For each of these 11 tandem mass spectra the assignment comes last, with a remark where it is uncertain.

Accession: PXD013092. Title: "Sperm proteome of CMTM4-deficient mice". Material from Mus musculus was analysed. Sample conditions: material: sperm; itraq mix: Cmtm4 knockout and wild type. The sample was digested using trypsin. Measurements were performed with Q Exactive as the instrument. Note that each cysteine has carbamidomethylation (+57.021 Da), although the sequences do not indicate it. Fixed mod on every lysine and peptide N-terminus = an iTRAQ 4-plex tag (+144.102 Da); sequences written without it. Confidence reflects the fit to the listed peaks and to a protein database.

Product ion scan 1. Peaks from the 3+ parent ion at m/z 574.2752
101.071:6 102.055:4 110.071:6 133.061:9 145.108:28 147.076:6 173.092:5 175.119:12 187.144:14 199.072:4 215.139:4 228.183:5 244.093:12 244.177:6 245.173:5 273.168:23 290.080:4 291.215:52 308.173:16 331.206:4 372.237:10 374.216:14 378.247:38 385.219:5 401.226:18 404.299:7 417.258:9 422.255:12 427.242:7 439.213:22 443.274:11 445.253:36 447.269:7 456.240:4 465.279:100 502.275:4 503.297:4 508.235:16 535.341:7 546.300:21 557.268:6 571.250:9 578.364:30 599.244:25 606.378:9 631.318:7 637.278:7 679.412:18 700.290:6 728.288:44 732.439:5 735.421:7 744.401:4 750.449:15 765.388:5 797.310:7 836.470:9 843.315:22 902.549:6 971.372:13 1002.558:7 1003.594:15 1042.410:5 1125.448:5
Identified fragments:
m/z 291.215: y1 +K
m/z 378.247: y2 +S
m/z 465.279: y3 +S
m/z 578.364: y4 +I
m/z 679.412: y5 +T
m/z 750.449: y6 +A
m/z 308.173: b1 +Y
m/z 439.213: b2 +M
m/z 599.244: b3 +C
m/z 728.288: b4 +E
m/z 843.315: b5 +N(deam)
m/z 971.372: b6 +Q
m/z 1042.410: b7 +A
m/z 447.269: y3-H2O
m/z 331.206: y5-H2O++
m/z 732.439: y6-H2O
m/z 1125.448: b8-H2O
m/z 571.250: a3
m/z 700.290: a4
m/z 173.092: int. AT
m/z 187.144: int. TI-CO
m/z 215.139: int. TI
m/z 244.093: int. N(deam)Q
m/z 290.080: int. CE
m/z 101.071: Imm-Q
m/z 102.055: Imm-E
m/z 145.108: cleaved tag
Putative IDs:
- YMCEN(deam)QATISSK, 99%
Modifications: deamidation on N5 | Elemental formula: C66[13C]6H117N17[15N]2O25S2 | Theoretical neutral mass: 1719.8051 Da | Intensity explained: 60% | Neutral mass: 1719.804 Da

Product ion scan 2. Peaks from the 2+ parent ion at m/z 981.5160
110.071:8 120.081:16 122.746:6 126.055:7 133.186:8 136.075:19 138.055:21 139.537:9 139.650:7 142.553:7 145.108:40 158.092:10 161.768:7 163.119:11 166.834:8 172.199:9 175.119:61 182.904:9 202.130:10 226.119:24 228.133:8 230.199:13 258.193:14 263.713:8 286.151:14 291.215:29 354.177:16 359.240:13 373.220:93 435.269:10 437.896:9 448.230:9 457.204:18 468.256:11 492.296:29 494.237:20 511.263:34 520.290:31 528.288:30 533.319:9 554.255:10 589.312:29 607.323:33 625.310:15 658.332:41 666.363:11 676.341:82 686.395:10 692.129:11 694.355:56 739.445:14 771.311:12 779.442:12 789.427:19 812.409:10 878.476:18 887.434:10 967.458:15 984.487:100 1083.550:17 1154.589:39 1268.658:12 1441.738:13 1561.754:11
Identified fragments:
m/z 175.119: y1 +R
m/z 528.288: y4 +PQQ
m/z 887.434: y8
m/z 984.487: y9 +P
m/z 1083.550: y10 +V
m/z 1154.589: y11 +A
m/z 1441.738: y14 +SSI
m/z 258.193: b1 +I
m/z 373.220: b2 +D
m/z 520.290: b3 +F
m/z 607.323: b4 +S
m/z 694.355: b5 +S
m/z 878.476: b7 +IA
m/z 158.092: y1-NH3
m/z 286.151: y2-NH3
m/z 511.263: y4-NH3
m/z 625.310: y5-NH3
m/z 812.409: y7-H2O
m/z 967.458: y9-NH3
m/z 589.312: b4-H2O
m/z 676.341: b5-H2O
m/z 789.427: b6-H2O
m/z 230.199: a1
m/z 492.296: a3
m/z 666.363: a5
m/z 226.119: int. PQ
m/z 354.177: int. PQQ
m/z 457.204: int. PGTSN
m/z 554.255: int. PGTSNP
m/z 120.081: Imm-F
m/z 145.108: cleaved tag
Putative IDs:
- IDFSSIAVPGTSNPQQR selected as M+1, 99%
Modifications: only the fixed ones | Elemental formula: C82[13C]3H137N24[15N]O28 | Theoretical neutral mass: 1960.0136 Da | Intensity explained: 70% | Neutral mass: 1961.017 Da (M+1 peak)

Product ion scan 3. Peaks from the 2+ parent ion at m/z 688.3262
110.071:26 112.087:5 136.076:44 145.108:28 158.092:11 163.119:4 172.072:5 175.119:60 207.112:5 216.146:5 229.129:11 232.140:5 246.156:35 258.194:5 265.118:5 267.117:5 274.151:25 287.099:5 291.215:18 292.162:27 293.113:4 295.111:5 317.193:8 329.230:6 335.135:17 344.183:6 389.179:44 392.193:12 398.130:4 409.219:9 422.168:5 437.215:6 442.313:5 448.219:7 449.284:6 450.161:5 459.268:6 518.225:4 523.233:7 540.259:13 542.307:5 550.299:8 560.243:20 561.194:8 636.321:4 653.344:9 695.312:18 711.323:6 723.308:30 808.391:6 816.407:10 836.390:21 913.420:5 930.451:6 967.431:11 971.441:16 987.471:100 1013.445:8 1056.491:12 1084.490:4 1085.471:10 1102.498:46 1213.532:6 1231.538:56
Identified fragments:
m/z 175.119: y1 +R
m/z 246.156: y2 +A
m/z 409.219: y3 +Y
m/z 540.259: y4 +M
m/z 653.344: y5 +I
m/z 816.407: y6 +Y
m/z 930.451: y7 +N
m/z 987.471: y8 +G
m/z 1102.498: y9 +N(deam)
m/z 274.151: b1 +E
m/z 389.179: b2 +N(deam)
m/z 560.243: b4 +GN
m/z 723.308: b5 +Y
m/z 836.390: b6 +I
m/z 967.431: b7 +M
m/z 158.092: y1-NH3
m/z 229.129: y2-NH3
m/z 392.193: y3-NH3
m/z 523.233: y4-NH3
m/z 636.321: y5-NH3
m/z 913.420: y7-NH3
m/z 1085.471: y9-NH3
m/z 695.312: a5
m/z 808.391: a6
m/z 172.072: int. GN
m/z 267.117: int. MY-CO
m/z 287.099: int. N(deam)GN
m/z 295.111: int. MY
m/z 335.135: int. GNY
m/z 448.219: int. GNYI
m/z 450.161: int. N(deam)GNY
m/z 112.087: Imm-R-NH3
m/z 136.076: Imm-Y
m/z 145.108: cleaved tag
Putative IDs:
- EN(deam)GNYIMYAR, 99%
Modifications: deamidation on N2 | Elemental formula: C57[13C]3H90N15[15N]O19S | Theoretical neutral mass: 1374.6360 Da | Intensity explained: 69% | Neutral mass: 1374.638 Da

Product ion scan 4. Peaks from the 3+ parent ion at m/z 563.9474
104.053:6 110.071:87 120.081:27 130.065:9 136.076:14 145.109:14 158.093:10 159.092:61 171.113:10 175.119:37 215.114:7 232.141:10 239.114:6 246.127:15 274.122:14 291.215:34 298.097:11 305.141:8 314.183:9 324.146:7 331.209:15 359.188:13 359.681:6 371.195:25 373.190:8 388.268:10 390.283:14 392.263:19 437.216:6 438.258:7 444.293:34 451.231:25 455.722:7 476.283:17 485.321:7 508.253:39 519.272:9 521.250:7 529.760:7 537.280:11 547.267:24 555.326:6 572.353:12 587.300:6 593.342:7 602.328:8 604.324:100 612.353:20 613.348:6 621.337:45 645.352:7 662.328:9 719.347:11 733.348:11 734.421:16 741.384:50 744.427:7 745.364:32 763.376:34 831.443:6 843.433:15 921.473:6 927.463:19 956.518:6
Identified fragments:
m/z 291.215: y1 +K
m/z 392.263: y2 +T
m/z 555.326: y3 +Y
m/z 612.353: y4 +G
m/z 305.141: b1 +C
m/z 547.267: b3 +IE
m/z 733.348: b4 +W
m/z 519.272: a3
m/z 104.053: Imm-M
m/z 136.076: Imm-Y
m/z 159.092: Imm-W
m/z 145.109: cleaved tag
Putative IDs:
- CIEWMGGVGYTK selected as M+1, 75%
Neutral mass: 1688.820 Da (M+1 peak)

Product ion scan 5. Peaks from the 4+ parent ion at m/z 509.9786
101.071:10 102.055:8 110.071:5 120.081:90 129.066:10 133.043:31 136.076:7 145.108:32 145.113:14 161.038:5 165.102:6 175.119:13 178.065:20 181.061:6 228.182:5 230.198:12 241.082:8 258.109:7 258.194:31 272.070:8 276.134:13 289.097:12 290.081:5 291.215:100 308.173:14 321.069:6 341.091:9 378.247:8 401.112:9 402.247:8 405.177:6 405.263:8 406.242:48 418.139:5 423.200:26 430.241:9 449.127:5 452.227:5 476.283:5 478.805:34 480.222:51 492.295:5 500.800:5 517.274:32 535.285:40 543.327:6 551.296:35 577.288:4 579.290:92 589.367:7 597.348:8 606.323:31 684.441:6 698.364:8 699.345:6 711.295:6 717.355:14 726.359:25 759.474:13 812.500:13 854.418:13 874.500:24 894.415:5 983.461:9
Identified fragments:
m/z 291.215: y1 +K
m/z 406.242: y2 +D
m/z 535.285: y3 +E
m/z 606.323: y4 +A
m/z 894.415: y6 +CQ
m/z 308.173: b1 +Y
m/z 423.200: b2 +N(deam)
m/z 480.222: b3 +G
m/z 579.290: b4 +V
m/z 726.359: b5 +F
m/z 854.418: b6 +Q
m/z 983.461: b7 +E
m/z 517.274: y3-H2O
m/z 717.355: y5-NH3
m/z 452.227: a3
m/z 551.296: a4
m/z 698.364: a5
m/z 258.109: int. QE
m/z 272.070: int. EC-H2O
m/z 276.134: int. FQ
m/z 289.097: int. CQ
m/z 290.081: int. EC
m/z 321.069: int. CC
m/z 405.177: int. FQE
m/z 418.139: int. QEC
m/z 449.127: int. CCQ
m/z 101.071: Imm-Q
m/z 102.055: Imm-E
m/z 120.081: Imm-F
m/z 133.043: Imm-C(cam)
m/z 136.076: Imm-Y
m/z 145.108: cleaved tag
Putative IDs:
- YN(deam)GVFQECCQAEDK, 99%
Modifications: deamidation on N2 | Elemental formula: C80[13C]6H129N21[15N]2O30S2 | Theoretical neutral mass: 2035.8859 Da | Intensity explained: 71% | Neutral mass: 2035.885 Da

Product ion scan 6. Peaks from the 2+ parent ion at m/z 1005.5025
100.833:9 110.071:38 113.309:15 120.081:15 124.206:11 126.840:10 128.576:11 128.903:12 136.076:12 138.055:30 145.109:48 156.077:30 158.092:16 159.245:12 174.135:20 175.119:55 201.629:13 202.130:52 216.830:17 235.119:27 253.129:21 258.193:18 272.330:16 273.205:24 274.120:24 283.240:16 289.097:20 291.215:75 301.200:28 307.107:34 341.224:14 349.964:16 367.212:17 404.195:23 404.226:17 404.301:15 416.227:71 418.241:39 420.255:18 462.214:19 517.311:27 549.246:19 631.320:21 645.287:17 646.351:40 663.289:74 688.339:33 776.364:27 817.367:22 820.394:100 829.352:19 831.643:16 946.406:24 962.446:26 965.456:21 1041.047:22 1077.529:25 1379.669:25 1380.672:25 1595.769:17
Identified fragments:
m/z 175.119: y1 +R
m/z 418.241: y4 +GVS
m/z 646.351: y6 +VE
m/z 1077.529: y10
m/z 202.130: b1 +G
m/z 301.200: b2 +V
m/z 416.227: b3 +D
m/z 631.320: b5 +SQ
m/z 688.339: b6 +G
m/z 158.092: y1-NH3
m/z 174.135: a1
m/z 273.205: a2
m/z 145.109: cleaved tag
Putative IDs:
- GVDSQGMLLCASVEGVSR selected as M+1, 99%
Modifications: only the fixed ones | Elemental formula: C79[13C]3H141N24[15N]O29S2 | Theoretical neutral mass: 2007.9839 Da | Intensity explained: 30% | Neutral mass: 2008.990 Da (M+1 peak)

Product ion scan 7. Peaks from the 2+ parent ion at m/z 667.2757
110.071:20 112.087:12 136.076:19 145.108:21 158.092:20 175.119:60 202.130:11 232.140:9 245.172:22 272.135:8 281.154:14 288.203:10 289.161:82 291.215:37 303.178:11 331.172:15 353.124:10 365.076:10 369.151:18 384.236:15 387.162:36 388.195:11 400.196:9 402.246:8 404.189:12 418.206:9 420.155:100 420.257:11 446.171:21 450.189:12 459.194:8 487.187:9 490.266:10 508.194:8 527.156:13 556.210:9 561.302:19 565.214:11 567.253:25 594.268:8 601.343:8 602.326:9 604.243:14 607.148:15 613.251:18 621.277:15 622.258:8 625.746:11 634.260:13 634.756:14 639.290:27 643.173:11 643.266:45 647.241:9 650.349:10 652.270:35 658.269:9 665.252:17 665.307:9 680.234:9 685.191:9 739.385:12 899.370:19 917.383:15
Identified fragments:
m/z 175.119: y1 +R
m/z 232.140: y2 +G
m/z 289.161: y3 +G
m/z 404.189: y4 +D
m/z 567.253: y5 +Y
m/z 202.130: b1 +G
m/z 331.172: b2 +E
m/z 418.206: b3 +S
m/z 158.092: y1-NH3
m/z 272.135: y3-NH3
m/z 387.162: y4-NH3
m/z 400.196: b3-H2O
m/z 303.178: a2
m/z 658.269: p-H2O++
m/z 112.087: Imm-R-NH3
m/z 136.076: Imm-Y
m/z 145.108: cleaved tag
Putative IDs:
- GESPVDYDGGR, carrying a calcium ion in place of two protons (+37.947 Da) at an undetermined site, 90%
Neutral mass: 1332.537 Da

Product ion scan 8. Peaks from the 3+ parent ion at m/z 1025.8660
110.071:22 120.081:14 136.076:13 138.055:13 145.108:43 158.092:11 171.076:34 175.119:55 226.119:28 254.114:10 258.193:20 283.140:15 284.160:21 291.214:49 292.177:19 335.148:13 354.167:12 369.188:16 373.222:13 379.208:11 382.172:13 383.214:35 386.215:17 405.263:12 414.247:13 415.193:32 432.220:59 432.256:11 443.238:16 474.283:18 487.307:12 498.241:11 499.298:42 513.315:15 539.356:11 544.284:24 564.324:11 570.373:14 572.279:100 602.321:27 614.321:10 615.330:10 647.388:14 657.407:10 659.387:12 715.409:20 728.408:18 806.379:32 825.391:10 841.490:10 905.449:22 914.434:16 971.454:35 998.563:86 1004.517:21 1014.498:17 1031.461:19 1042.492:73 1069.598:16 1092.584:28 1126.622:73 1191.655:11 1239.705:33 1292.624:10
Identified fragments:
m/z 175.119: y1 +R
m/z 432.220: y4 +P(ox)GS
m/z 602.321: y6 +GL
m/z 715.409: y7 +L
m/z 998.563: y10 +P(ox)GI
m/z 1069.598: y11 +A
m/z 1126.622: y12 +G
m/z 1239.705: y13 +L
m/z 386.215: b3 +GPS
m/z 443.238: b4 +G
m/z 572.279: b5 +E
m/z 914.434: b9
m/z 971.454: b10 +G
m/z 1042.492: b11 +A
m/z 158.092: y1-NH3
m/z 415.193: y4-NH3
m/z 825.391: b8-H2O
m/z 544.284: a5
m/z 1014.498: a11
m/z 171.076: int. P(ox)G
m/z 226.119: int. PQ
m/z 283.140: int. GPQ
m/z 284.160: int. P(ox)GI
m/z 145.108: cleaved tag
Putative IDs:
- GPSGEP(ox)GTAGAP(ox)GTAGPQGLLGAP(ox)GILGLP(ox)GSR, 35%
Neutral mass: 3074.576 Da

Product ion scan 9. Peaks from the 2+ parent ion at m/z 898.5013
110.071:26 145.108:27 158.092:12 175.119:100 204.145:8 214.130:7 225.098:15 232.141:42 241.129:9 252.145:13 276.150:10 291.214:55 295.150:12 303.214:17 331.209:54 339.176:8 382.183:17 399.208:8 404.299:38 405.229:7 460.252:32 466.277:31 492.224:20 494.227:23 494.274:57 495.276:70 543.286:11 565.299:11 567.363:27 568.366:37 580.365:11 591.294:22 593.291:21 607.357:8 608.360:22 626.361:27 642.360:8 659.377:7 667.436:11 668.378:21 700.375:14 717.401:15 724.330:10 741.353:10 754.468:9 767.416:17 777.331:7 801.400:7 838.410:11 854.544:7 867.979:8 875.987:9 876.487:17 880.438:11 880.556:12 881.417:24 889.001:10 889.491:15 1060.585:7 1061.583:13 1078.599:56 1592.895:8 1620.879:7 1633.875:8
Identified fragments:
m/z 175.119: y1 +R
m/z 399.208: y3 +SH
m/z 767.416: y7
m/z 1078.599: y10 +PLT
m/z 668.378: y12++ +TR
m/z 232.141: b1 +S
m/z 331.209: b2 +V
m/z 460.252: b3 +E
m/z 717.401: b5 +TR
m/z 642.360: b11++
m/z 1620.879: b14 +ISH
m/z 158.092: y1-NH3
m/z 295.150: y2-NH3
m/z 382.183: y3-NH3
m/z 1060.585: y10-H2O
m/z 659.377: y12-H2O++
m/z 543.286: b4-H2O
m/z 700.375: b5-NH3
m/z 204.145: a1
m/z 303.214: a2
m/z 1592.895: a14
m/z 889.001: p-H2O++
m/z 889.491: p-NH3++
m/z 225.098: int. SH
m/z 110.071: Imm-H
m/z 145.108: cleaved tag
m/z 1061.583: y10-H2O M+1
Putative IDs:
- SVETRPLTPASISHR selected as M+1, 99%
Modifications: only the fixed ones | Elemental formula: C74[13C]3H131N24[15N]O24 | Theoretical neutral mass: 1793.9870 Da | Intensity explained: 45% | Neutral mass: 1794.988 Da (M+1 peak)

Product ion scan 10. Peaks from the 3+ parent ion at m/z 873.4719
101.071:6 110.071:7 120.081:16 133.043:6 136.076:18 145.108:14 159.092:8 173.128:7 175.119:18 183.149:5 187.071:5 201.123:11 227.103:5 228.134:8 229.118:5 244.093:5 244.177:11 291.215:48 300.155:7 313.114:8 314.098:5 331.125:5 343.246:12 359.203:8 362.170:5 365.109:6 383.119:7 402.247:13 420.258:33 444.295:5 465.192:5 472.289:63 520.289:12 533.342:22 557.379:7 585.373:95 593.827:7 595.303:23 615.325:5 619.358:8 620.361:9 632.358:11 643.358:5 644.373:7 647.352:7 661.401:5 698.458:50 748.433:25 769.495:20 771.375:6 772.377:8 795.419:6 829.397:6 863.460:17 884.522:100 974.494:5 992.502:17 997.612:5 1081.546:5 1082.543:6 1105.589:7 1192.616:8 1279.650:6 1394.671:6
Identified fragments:
m/z 291.215: y1 +K
m/z 420.258: y2 +E
m/z 533.342: y3 +I
m/z 661.401: y4 +Q
m/z 748.433: y5 +S
m/z 863.460: y6 +D
m/z 992.502: y7 +E
m/z 1105.589: y8 +L
m/z 1192.616: y9 +S
m/z 1279.650: y10 +S
m/z 1394.671: y11 +N(deam)
m/z 244.177: b1 +V
m/z 343.246: b2 +V
m/z 472.289: b3 +E
m/z 585.373: b4 +L
m/z 698.458: b5 +L
m/z 769.495: b6 +A
m/z 884.522: b7 +D
m/z 997.612: b8 +I
m/z 402.247: y2-H2O
m/z 644.373: y4-NH3
m/z 974.494: y7-H2O
m/z 444.295: a3
m/z 557.379: a4
m/z 173.128: int. SL-CO
m/z 187.071: int. AD
m/z 201.123: int. SL
m/z 228.134: int. VQ
m/z 229.118: int. VE
m/z 244.093: int. QN(deam)
m/z 300.155: int. LAD
m/z 313.114: int. QN(deam)S-H2O
m/z 331.125: int. QN(deam)S
m/z 101.071: Imm-Q
m/z 145.108: cleaved tag
Putative IDs:
- VVELLADIVQN(deam)SSLEDSQIEK, 80%
- VVELLADIVQ(deam)NSSLEDSQIEK, 5%
Neutral mass: 2617.394 Da

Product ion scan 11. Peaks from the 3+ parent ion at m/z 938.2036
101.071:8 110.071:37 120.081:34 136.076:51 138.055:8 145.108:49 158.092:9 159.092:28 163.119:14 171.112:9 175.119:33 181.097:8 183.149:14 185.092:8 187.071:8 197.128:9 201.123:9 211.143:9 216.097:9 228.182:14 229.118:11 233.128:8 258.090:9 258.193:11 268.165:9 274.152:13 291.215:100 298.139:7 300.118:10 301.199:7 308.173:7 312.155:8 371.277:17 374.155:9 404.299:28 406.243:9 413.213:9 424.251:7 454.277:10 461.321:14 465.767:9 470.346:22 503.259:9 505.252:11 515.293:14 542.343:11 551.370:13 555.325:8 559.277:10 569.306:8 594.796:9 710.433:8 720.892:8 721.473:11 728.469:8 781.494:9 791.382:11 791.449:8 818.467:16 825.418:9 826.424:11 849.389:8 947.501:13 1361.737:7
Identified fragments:
m/z 291.215: y1 +K
m/z 404.299: y2 +L
m/z 551.370: y3 +F
m/z 721.473: y5 +GI
m/z 308.173: b1 +Y
m/z 720.892: b10++
m/z 947.501: b15++
m/z 505.252: b3-H2O
m/z 101.071: Imm-Q
m/z 120.081: Imm-F
m/z 136.076: Imm-Y
m/z 145.108: cleaved tag
Putative IDs:
- YNTFGEALKQPDGIAVVGIFLK, 85%
Modifications: only the fixed ones | Elemental formula: C124[13C]9H210N29[15N]3O34 | Theoretical neutral mass: 2811.5900 Da | Intensity explained: 36% | Neutral mass: 2811.589 Da